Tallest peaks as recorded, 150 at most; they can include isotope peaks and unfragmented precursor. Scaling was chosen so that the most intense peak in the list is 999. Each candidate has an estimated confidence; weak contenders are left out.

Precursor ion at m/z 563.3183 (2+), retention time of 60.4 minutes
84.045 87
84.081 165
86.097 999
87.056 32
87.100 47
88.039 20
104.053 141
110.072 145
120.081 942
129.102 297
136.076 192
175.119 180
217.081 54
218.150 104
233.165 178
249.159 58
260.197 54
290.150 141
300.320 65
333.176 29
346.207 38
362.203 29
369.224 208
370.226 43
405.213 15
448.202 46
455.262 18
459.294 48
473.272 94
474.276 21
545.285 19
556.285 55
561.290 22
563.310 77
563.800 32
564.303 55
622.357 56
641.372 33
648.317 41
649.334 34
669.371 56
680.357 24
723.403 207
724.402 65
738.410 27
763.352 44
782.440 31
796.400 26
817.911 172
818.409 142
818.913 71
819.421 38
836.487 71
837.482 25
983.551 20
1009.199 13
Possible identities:
1) AAFITYLQAK (confidence 0.99)
Calculated mass: 1124.6230 Da
Precursor error: -0.8 ppm
Intensity explained: 60%
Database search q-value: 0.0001
Interpreted peaks: [(84.045, "immonium Q-NH3"), (84.081, "immonium K-NH3"), (86.097, "immonium L/I"), (87.100, "immonium L/I iso1"), (120.081, "immonium F"), (129.102, "y1-H2O"), (136.076, "immonium Y"), (218.150, "y2"), (290.150, "b3"), (346.207, "y3"), (362.203, "y6²⁺"), (405.213, "internal YLQ"), (459.294, "y4"), (622.357, "y5"), (649.334, "b6-H2O"), (723.403, "y6"), (724.402, "y6 iso1"), (836.487, "y7"), (983.551, "y8")]

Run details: The sample comes from Mus musculus. Recorded for this sample: material: nuclear extract; extract: GFP-trap immunoprecipitate. The proteins underwent trypsin digestion. Instrument used: Q Exactive HF-X. Fragmentation used: HCD.